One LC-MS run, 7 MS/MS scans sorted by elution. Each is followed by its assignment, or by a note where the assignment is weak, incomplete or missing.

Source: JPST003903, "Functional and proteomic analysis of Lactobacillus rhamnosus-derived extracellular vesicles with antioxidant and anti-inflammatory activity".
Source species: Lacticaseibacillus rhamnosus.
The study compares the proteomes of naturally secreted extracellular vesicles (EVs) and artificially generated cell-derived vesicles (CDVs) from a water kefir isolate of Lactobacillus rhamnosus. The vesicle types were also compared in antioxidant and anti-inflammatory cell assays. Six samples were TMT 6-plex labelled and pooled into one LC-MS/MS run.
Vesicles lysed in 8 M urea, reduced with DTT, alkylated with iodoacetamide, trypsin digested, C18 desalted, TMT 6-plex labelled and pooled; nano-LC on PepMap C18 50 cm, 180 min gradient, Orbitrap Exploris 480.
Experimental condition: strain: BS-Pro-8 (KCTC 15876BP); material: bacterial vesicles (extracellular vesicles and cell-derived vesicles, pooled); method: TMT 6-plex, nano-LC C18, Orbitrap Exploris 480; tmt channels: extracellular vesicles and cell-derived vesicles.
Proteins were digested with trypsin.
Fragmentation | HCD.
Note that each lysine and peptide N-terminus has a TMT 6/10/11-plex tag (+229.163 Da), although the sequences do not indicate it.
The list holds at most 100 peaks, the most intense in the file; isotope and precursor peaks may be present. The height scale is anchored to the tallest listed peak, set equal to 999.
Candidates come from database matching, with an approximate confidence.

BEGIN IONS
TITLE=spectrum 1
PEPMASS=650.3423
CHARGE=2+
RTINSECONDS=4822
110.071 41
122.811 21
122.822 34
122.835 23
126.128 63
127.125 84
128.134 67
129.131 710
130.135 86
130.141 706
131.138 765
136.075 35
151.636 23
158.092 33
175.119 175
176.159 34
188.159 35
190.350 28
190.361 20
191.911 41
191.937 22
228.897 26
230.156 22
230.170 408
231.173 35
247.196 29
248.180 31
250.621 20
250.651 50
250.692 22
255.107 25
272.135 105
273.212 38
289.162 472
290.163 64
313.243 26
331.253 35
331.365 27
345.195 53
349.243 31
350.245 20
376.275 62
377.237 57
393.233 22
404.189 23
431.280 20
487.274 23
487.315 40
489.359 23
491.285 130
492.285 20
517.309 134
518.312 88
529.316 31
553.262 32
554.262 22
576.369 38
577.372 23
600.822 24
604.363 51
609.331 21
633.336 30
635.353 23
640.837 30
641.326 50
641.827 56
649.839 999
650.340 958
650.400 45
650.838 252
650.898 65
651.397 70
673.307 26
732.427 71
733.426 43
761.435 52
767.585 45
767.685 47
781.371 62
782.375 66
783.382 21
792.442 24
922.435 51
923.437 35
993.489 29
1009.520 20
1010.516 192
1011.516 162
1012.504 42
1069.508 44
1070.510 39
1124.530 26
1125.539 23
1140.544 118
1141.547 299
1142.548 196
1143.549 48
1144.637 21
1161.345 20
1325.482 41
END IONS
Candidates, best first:
#1 FNLQYDNR with an M+1 precursor	99%
Mods: only the fixed ones
Theoretical neutral mass: 1297.6618 Da
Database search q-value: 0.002
Peaks accounted for: 649.839 precursor++, 650.340 precursor++ isotope, 131.138 reporter ion, 129.131 reporter ion, 130.141 reporter ion, 289.162 y2, 230.170 intact tag, 650.838 precursor++ 2nd isotope, 1010.516 b6, 175.119 y1, 1011.516 b6 isotope, 491.285 b2, 272.135 y2-NH3, 130.135 reporter ion, 127.125 reporter ion, 732.427 b4, 128.134 reporter ion, 290.163 y2 isotope, 126.128 reporter ion, 377.237 b1, 641.827 precursor-NH3++ isotope, 922.435 y7, 604.363 b3, 641.326 precursor-NH3++, 733.426 b4 isotope, 576.369 a3, 923.437 y7 isotope, 231.173 intact tag isotope, 136.075 immonium Y, 158.092 y1-NH3, 349.243 a1, 640.837 precursor-H2O++, 993.489 b6-NH3, 577.372 a3 isotope, 404.189 y3, 492.285 b2 isotope

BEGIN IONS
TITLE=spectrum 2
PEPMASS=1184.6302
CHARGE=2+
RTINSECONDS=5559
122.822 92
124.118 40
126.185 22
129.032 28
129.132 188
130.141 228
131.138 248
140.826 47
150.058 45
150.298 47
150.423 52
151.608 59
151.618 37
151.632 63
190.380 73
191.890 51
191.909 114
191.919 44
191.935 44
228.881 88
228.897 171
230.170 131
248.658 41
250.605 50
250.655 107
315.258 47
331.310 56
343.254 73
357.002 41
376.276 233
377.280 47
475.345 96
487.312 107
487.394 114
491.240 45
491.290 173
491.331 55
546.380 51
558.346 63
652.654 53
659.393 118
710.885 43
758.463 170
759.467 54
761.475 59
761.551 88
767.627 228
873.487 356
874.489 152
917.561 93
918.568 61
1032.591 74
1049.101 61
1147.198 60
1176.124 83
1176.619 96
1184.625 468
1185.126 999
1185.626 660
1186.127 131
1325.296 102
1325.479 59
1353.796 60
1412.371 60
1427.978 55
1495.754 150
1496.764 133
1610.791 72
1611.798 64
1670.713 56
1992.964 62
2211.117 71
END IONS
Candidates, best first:
#1 IGSATVN(+0.98)GQYDDATQAAVK	99%
Mods: deamidation on N7
Theoretical neutral mass: 2367.2324 Da
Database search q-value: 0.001
Peaks accounted for: 1185.126 precursor++ isotope, 1185.626 precursor++ 2nd isotope, 1184.625 precursor++, 873.487 b7, 131.138 reporter ion, 376.276 y1, 130.141 reporter ion, 129.132 reporter ion, 758.463 b6, 874.489 b7 isotope, 1495.754 y12, 1496.764 y12 isotope, 1186.127 precursor++ 3rd isotope, 230.170 intact tag, 659.393 b5, 487.312 b3, 475.345 y2, 1176.619 precursor-NH3++ isotope, 917.561 y7, 1176.124 precursor-NH3++, 1032.591 y8, 343.254 b1, 1610.791 y13, 1611.798 y13 isotope, 558.346 b4, 1992.964 b18, 918.568 y7 isotope, 759.467 b6 isotope, 546.380 y3, 315.258 a1, 377.280 y1 isotope

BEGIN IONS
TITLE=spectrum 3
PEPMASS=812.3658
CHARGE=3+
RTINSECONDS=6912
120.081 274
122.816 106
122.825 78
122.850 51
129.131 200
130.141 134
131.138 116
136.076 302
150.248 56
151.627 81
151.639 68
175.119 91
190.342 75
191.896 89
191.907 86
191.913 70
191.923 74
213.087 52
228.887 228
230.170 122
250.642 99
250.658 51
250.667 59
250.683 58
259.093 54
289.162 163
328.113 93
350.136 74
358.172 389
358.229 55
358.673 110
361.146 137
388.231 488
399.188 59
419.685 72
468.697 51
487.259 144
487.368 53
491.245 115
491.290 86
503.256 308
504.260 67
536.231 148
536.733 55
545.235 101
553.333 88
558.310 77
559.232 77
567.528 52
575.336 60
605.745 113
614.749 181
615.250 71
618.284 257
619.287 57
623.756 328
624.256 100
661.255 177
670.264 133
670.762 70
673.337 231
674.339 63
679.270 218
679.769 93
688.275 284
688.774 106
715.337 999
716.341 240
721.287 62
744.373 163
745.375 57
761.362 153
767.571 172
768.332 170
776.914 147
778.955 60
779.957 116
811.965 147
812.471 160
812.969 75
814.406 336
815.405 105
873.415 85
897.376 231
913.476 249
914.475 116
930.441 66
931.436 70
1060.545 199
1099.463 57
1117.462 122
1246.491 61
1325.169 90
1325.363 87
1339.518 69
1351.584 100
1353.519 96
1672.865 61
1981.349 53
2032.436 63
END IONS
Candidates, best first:
#1 QEADAEGYEEFVVPDDVGGR and an aluminium ion in place of three protons (+23.958 Da), position not fixed by the fragments	90%
Peaks accounted for: 715.337 y7, 388.231 y4, 358.172 y7++, 814.406 y8, 503.256 y5, 136.076 immonium Y, 120.081 immonium F, 618.284 y6, 913.476 y9, 716.341 y7 isotope, 673.337 b4, 897.376 b6, 129.131 reporter ion, 1060.545 y10, 289.162 y3, 744.373 b5, 130.141 reporter ion, 230.170 intact tag, 1117.462 b8, 914.475 y9 isotope, 131.138 reporter ion, 358.673 y7++ isotope, 815.405 y8 isotope, 328.113 internal PDD, 175.119 y1, 558.310 b3, 350.136 internal GYE, 504.260 y5 isotope, 674.339 b4 isotope, 1246.491 b9, 745.375 b5 isotope, 619.287 y6 isotope, 358.229 b1, 259.093 internal EE, 213.087 internal PD

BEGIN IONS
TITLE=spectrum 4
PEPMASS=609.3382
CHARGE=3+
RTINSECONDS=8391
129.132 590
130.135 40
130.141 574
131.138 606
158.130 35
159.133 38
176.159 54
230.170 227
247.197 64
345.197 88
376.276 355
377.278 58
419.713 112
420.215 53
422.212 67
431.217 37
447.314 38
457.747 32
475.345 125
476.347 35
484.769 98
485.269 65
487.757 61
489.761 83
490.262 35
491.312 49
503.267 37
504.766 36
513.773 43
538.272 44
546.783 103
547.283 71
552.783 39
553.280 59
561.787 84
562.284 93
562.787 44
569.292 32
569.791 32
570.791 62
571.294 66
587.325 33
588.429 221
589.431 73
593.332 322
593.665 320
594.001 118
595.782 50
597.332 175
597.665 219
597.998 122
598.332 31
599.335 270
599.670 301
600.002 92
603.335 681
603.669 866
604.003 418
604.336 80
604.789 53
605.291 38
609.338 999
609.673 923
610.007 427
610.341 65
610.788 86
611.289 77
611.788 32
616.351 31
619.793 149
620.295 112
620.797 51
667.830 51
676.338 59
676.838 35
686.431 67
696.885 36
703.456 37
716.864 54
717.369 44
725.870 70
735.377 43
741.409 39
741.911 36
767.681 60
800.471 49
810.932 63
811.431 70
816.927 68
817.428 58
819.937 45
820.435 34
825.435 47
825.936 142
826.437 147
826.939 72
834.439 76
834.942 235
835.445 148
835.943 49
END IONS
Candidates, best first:
#1 DASILELNDLVK with a calcium ion in place of two protons (+37.947 Da) (unlocalised)	90%
Peaks accounted for: 609.338 precursor+++, 609.673 precursor+++ isotope, 603.669 precursor-NH3+++, 603.335 precursor-H2O+++, 131.138 reporter ion, 129.132 reporter ion, 130.141 reporter ion, 610.007 precursor+++ 2nd isotope, 604.003 precursor-NH3+++ isotope, 376.276 y1, 230.170 intact tag, 588.429 y3, 475.345 y2, 419.713 y5-NH3++, 484.769 y6++, 345.197 b1, 604.336 precursor-NH3+++ 2nd isotope, 589.431 y3 isotope, 485.269 y6++ isotope, 610.341 precursor+++ 3rd isotope, 377.278 y1 isotope, 420.215 y5-NH3++ isotope, 130.135 reporter ion, 741.409 y4, 503.267 b3, 696.885 y10-H2O++, 476.347 y2 isotope, 616.351 b4

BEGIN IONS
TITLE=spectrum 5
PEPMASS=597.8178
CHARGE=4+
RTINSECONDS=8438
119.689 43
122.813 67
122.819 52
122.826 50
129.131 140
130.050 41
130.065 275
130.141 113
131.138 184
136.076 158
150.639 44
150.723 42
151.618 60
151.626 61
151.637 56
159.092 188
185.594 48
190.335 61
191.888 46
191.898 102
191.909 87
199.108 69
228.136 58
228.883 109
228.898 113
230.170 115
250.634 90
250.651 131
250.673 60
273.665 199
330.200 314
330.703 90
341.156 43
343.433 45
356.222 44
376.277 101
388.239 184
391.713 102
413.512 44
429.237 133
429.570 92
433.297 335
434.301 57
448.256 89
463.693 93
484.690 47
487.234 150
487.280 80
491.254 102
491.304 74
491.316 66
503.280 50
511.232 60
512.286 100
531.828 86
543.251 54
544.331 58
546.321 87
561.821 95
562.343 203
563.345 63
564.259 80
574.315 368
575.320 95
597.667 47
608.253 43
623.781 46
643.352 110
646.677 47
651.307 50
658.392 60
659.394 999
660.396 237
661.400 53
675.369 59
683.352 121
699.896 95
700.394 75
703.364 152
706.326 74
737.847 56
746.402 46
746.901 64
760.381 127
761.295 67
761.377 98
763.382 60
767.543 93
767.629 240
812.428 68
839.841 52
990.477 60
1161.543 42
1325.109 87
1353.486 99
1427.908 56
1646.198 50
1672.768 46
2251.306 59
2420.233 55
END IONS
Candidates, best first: no peptide assigned

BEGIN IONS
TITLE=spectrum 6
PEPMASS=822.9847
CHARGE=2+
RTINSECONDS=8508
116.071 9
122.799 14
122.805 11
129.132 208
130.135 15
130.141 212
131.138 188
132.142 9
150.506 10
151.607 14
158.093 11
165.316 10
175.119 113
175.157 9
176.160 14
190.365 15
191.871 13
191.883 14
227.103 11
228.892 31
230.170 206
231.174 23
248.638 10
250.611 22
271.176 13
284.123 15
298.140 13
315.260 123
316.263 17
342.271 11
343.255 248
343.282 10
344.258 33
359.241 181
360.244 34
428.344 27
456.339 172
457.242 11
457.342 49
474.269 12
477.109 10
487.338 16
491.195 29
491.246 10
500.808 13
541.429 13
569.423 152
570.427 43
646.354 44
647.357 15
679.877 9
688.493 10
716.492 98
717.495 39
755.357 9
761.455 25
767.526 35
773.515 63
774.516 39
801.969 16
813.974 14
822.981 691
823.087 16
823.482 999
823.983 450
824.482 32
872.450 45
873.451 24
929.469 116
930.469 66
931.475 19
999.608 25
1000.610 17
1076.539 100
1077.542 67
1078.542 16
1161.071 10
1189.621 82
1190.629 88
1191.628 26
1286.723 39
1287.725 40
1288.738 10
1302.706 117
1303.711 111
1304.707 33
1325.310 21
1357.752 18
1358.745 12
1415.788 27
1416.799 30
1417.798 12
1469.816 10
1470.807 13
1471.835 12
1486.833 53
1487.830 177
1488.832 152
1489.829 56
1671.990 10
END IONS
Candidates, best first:
#1 IILFGPEATDALR	99%
Mods: only the fixed ones
Theoretical neutral mass: 1643.9449 Da
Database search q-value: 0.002
Cleavage: one end was not made by the enzyme
Peaks accounted for: 823.482 precursor++ isotope, 822.981 precursor++, 823.983 precursor++ 2nd isotope, 343.255 b1, 130.141 reporter ion, 129.132 reporter ion, 230.170 intact tag, 131.138 reporter ion, 359.241 y3, 456.339 b2, 569.423 b3, 315.260 a1, 1302.706 y12, 929.469 y9, 175.119 y1, 1303.711 y12 isotope, 1076.539 y10, 716.492 b4, 1190.629 y11 isotope, 1189.621 y11, 1077.542 y10 isotope, 930.469 y9 isotope, 773.515 b5, 457.342 b2 isotope, 872.450 y8, 646.354 y6, 570.427 b3 isotope, 1287.725 b10 isotope, 717.495 b4 isotope, 774.516 b5 isotope, 1286.723 b10, 360.244 y3 isotope, 1304.707 y12 2nd isotope, 344.258 b1 isotope, 824.482 precursor++ 3rd isotope, 428.344 a2, 1191.628 y11 2nd isotope, 999.608 b7, 873.451 y8 isotope, 231.174 intact tag isotope, 931.475 y9 2nd isotope, 1357.752 b11, 1000.610 b7 isotope, 316.263 a1 isotope, 1078.542 y10 2nd isotope, 130.135 reporter ion, 284.123 internal GPE, 647.357 y6 isotope, 813.974 precursor-H2O++, 271.176 y2-NH3, 298.140 internal PEA, 541.429 a3, 1358.745 b11 isotope, 474.269 y4, 227.103 internal PE, 457.242 y4-NH3, 158.093 y1-NH3, 1288.738 b10 2nd isotope, 688.493 a4, 132.142 reporter ion isotope

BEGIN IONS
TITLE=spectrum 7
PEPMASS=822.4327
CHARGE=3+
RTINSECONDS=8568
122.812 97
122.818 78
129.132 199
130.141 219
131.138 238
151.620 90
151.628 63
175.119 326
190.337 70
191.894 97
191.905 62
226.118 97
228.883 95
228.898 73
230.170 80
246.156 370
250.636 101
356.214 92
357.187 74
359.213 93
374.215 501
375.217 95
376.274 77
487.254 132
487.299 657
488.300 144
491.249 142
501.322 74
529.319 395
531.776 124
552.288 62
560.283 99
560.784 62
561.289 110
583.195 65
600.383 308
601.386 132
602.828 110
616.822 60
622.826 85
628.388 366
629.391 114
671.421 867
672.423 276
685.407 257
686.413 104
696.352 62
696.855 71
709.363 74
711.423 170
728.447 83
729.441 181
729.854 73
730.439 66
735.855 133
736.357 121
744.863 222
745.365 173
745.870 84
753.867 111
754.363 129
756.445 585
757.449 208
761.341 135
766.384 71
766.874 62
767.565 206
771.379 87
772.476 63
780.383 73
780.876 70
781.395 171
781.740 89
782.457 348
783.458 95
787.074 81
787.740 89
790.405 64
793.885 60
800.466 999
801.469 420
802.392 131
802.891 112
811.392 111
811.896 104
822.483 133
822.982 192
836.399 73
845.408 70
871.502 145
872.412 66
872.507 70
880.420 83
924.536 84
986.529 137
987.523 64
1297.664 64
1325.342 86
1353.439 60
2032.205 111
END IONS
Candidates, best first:
#1 EGLVTAPAGTSIEDAEAILQAR with an aluminium ion in place of three protons (+23.958 Da); the site is not settled	90%
Peaks accounted for: 800.466 b6, 671.421 y6, 487.299 y4, 374.215 y3, 801.469 b6 isotope, 529.319 b3, 246.156 y2, 628.388 b4, 782.457 b6-H2O, 175.119 y1, 600.383 y5, 672.423 y6 isotope, 131.138 reporter ion, 130.141 reporter ion, 129.132 reporter ion, 729.441 b5, 711.423 b5-H2O, 871.502 y8, 488.300 y4 isotope, 986.529 y9, 601.386 y5 isotope, 629.391 b4 isotope, 226.118 internal PAG, 783.458 b6-H2O isotope, 375.217 y3 isotope, 359.213 b1, 230.170 intact tag, 357.187 y3-NH3, 501.322 a3, 872.507 y8 isotope, 730.439 b5 isotope, 772.476 a6